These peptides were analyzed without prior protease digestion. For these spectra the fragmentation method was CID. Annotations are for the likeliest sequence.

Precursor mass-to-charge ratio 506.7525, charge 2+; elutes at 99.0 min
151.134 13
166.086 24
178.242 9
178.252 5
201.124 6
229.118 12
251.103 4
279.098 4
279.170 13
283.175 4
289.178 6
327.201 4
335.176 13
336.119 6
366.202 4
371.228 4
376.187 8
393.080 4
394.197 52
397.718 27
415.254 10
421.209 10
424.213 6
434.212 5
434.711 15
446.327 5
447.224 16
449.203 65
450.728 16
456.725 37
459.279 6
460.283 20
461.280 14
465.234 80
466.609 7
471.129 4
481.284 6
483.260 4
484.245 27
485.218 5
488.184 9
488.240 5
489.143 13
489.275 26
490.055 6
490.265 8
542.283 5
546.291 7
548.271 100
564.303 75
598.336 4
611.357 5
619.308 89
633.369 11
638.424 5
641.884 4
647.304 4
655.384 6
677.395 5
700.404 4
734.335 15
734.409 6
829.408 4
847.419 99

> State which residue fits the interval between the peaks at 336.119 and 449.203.
Delta = 113.084; match: leucine or isoleucine (L/I) (residue mass 113.084).

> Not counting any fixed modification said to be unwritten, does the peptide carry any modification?
No, none to report.

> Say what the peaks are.
y1 166.086 | y2 279.170 | y3 394.197 | y4 465.234 | y5 564.303 | y7 734.409 | b2 279.098 | b3 336.119 | b4 449.203 | b5 548.271 | b6 619.308 | b7 734.335 | b8 847.419 | y3-H2O 376.187 | y4-H2O 447.224 | y5-H2O 546.291 | b8-H2O 829.408 | a2 251.103 | a4 421.209 | int. DL-CO 201.124 | int. DL 229.118

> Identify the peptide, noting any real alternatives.
DYGIVADLF (prob. 0.99)

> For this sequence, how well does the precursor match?
Taking 506.7529 as the calculated m/z, the error equals -0.9 ppm.

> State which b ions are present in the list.
b2, b3, b4, b5, b6, b7 and b8.

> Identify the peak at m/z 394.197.
The annotation at m/z 394.197 is y3, which stands for the last 3 residues (DLF), charge 1+.